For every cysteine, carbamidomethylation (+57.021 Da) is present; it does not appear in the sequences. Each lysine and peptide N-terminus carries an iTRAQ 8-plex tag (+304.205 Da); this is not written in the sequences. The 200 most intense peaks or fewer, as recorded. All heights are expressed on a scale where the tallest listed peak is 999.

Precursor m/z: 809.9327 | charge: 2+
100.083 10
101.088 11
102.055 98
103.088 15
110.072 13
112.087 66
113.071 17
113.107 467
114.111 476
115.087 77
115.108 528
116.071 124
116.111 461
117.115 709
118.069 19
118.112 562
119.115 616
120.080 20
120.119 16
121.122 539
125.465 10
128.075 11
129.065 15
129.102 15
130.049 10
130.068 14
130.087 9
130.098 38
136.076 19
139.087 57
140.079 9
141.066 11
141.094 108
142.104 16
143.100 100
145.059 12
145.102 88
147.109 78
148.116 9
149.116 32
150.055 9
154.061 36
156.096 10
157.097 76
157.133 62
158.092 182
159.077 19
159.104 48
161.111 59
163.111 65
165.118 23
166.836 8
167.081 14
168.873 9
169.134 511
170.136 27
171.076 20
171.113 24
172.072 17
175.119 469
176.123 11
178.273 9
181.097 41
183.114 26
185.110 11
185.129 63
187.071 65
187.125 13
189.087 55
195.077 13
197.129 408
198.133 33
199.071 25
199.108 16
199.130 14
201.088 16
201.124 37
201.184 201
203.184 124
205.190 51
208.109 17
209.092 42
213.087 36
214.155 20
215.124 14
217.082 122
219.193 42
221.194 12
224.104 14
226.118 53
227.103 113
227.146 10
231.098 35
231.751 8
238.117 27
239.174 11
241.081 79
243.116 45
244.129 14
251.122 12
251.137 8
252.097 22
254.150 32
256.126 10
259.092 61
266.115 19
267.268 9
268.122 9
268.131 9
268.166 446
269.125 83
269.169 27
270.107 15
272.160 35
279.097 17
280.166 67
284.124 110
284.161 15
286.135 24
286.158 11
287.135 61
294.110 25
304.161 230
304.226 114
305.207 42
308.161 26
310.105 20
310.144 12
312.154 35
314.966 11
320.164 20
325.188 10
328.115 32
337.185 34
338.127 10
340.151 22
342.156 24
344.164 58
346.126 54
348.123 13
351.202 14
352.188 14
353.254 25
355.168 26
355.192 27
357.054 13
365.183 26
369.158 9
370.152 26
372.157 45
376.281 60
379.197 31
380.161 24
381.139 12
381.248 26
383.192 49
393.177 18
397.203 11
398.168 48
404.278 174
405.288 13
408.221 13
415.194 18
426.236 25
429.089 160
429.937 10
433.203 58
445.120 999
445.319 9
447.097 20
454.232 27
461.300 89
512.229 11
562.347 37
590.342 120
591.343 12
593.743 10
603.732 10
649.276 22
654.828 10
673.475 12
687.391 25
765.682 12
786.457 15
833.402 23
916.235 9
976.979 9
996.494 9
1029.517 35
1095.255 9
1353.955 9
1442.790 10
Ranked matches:
  VGEPVALSEEER - near certain, 99%
Cleavages seen: 9 of 11
Protein: Splicing factor 3b, subunit 2 (Predicted), isoform CRA_a (Sf3b2, A6HZ38)
Location: 135-146
Fragment annotation: 102.055 (immonium E) | 112.087 (immonium R-NH3) | 113.107 (reporter) | 114.111 (reporter) | 115.108 (reporter) | 116.111 (reporter) | 117.115 (reporter) | 118.112 (reporter) | 119.115 (reporter) | 120.119 (reporter) | 121.122 (reporter) | 158.092 (y1-NH3) | 175.119 (y1) | 176.123 (y1 isotope) | 254.150 (internal ALS-H2O) | 266.115 (internal GEP-H2O) | 268.166 (internal PVA) | 269.169 (internal PVA isotope) | 272.160 (internal ALS) | 284.124 (internal GEP) | 287.135 (y2-NH3) | 304.161 (y2) | 305.207 (whole tag) | 328.115 (internal SEE-H2O) | 346.126 (internal SEE) | 376.281 (a1) | 381.248 (internal PVAL) | 383.192 (internal GEPV) | 397.203 (internal EPVA) | 404.278 (b1) | 405.288 (b1 isotope) | 415.194 (y3-H2O) | 433.203 (y3) | 461.300 (b2) | 562.347 (a3) | 590.342 (b3) | 591.343 (b3 isotope) | 649.276 (y5) | 687.391 (b4) | 786.457 (b5) | 833.402 (y7) | 1029.517 (y9)

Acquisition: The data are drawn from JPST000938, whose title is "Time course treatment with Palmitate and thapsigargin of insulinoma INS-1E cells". Species of origin: Rattus rattus. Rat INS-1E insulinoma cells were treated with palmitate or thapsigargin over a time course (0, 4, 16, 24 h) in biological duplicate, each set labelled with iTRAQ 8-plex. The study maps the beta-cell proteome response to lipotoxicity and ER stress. Sample details: material: INS-1E insulinoma cells; strain: INS-1E. Digestion protease: trypsin. MS/MS on LTQ Orbitrap Velos, fragmentation by HCD.